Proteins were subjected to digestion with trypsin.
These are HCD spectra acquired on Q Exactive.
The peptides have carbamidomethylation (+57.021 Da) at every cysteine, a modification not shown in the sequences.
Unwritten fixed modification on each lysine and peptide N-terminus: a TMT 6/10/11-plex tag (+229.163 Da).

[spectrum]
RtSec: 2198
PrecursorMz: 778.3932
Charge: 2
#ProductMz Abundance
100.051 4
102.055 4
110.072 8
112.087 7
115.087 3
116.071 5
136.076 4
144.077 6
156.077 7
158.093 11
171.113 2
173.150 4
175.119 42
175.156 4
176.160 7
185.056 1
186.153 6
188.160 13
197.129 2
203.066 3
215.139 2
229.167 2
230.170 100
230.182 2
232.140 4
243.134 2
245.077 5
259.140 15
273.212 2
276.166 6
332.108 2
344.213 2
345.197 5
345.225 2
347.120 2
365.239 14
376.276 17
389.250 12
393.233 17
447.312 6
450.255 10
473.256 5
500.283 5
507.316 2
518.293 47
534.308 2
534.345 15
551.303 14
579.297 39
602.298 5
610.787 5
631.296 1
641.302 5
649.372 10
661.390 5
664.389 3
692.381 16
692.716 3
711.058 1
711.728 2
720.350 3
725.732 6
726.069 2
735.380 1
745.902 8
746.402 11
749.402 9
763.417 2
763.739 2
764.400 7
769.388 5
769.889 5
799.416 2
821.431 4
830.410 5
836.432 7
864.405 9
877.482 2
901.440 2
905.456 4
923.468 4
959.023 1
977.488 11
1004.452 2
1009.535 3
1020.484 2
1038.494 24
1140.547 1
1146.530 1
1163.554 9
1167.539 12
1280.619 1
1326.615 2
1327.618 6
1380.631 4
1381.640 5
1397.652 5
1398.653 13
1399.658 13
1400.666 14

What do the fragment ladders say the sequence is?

With a charge of 2+, the precursor at m/z 778.3932 amounts to 1554.772 Da as a neutral molecule.

y ladder (C-terminus first), start = water + proton (19.018):
y1 175.119: +156.101 = R
y2 276.166: +101.047 = T
y3 389.250: +113.084 = L/I
y4 518.293: +129.043 = E
y6 720.350: +202.057 = a gap that may be D + S (this step gives no order)
y8 864.405: +144.055 = a gap that may be G + S (this step gives no order)
y9 977.488: +113.083 = L/I
y(n) 1163.554: +186.066 = a gap that may be W, or A + D, or E + G (this step gives no order)
Step from the last y ion to MH+: 392.23 = Y with the terminal +229.16

b fragments, read from the N-terminus, starting with one proton (1.007):
b1 393.233: +392.226 = Y with the terminal +229.16
b2 450.255: +57.022 = G
b3 579.297: +129.042 = E
b4 692.381: +113.084 = L/I
b5 749.402: +57.021 = G
b6 836.432: +87.030 = S
b7 923.468: +87.036 = S
b8 1038.494: +115.026 = D
b9 1167.539: +129.045 = E
b10 1280.619: +113.080 = L/I
Taking water and the last b ion from MH+ leaves 257.15 = a gap that may be R + T (this step gives no order)

The match is the peptide YGEIGSSDEITR. Its calculated mass is 1554.773 Da. Note that the steps do not separate L from I.

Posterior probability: 99%
Peak labels: 102.055 [immonium E]; 112.087 [immonium R-NH3]; 136.076 [immonium Y]; 158.093 [y1-NH3]; 171.113 [int. IG]; 175.119 [y1]; 185.056 [int. SD-H2O]; 197.129 [int. IT-H2O]; 203.066 [int. SD]; 215.139 [int. IT]; 230.170 [cleaved tag]; 243.134 [int. EI]; 245.077 [int. DE]; 259.140 [y2-NH3]; 276.166 [y2]; 332.108 [int. SDE]; 347.120 [int. GSSD]; 365.239 [a1]; 389.250 [y3]; 393.233 [b1]; 450.255 [b2]; 500.283 [y4-H2O]; 518.293 [y4]; 551.303 [a3]; 579.297 [b3]; 664.389 [a4]; 692.381 [b4]; 720.350 [y6]; 749.402 [b5]; 769.388 [prec-H2O 2+]; 769.889 [prec-H2O 2+ isotope]; 836.432 [b6]; 864.405 [y8]; 905.456 [b7-H2O]; 923.468 [b7]; 977.488 [y9]; 1020.484 [b8-H2O]; 1038.494 [b8]; 1146.530 [y11-NH3]; 1163.554 [y11]; 1167.539 [b9]; 1280.619 [b10]